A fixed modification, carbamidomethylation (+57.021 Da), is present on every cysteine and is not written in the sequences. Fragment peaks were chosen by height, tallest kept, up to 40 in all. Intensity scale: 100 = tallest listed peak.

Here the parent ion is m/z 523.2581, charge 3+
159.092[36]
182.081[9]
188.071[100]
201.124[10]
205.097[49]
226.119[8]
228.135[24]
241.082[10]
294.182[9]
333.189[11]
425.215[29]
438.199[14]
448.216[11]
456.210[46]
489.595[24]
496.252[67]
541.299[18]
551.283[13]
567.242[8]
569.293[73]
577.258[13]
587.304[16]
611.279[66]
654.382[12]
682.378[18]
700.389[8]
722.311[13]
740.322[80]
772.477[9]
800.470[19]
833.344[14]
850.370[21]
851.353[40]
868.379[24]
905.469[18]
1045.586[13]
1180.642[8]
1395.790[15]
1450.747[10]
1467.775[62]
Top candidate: ETKDLLQEDASRY
How sure: very high
Molecular formula: C66H106N18O26
Calculated mass: 1566.7526 Da
Bonds covered: 7 of 12
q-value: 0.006
From protein: CCHC-type domain-containing protein (egc-2, Q18244)
Residues whose order the peaks leave open: E1-L5, S11-R12
Annotation:
182.08 y_1
425.22 y_3
496.25 y_4
611.28 y_5
740.32 y_6
868.38 y_7
587.30 b_5
700.39 b_6
722.31 y_6-H2O
850.37 y_7-H2O
851.35 y_7-NH3
456.21 b_4-H2O
569.29 b_5-H2O
682.38 b_6-H2O

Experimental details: Sample source (organism): Caenorhabditis elegans. Recorded for this sample: strain: syp-4::ha(ie29); gfp::cosa-1(meIs8); genotype: HA-tagged SYP-4, GFP-tagged COSA-1; material: meiotic nuclei from germline; time: young adult (48 hours after L1); medium: peptone-enriched nematode growth medium with E. coli OP50; treatment: bait: anti-HA antibody (SYP-4::HA); extract: anti-HA immunoprecipitation, in-gel digestion. Cleaved with chymotrypsin.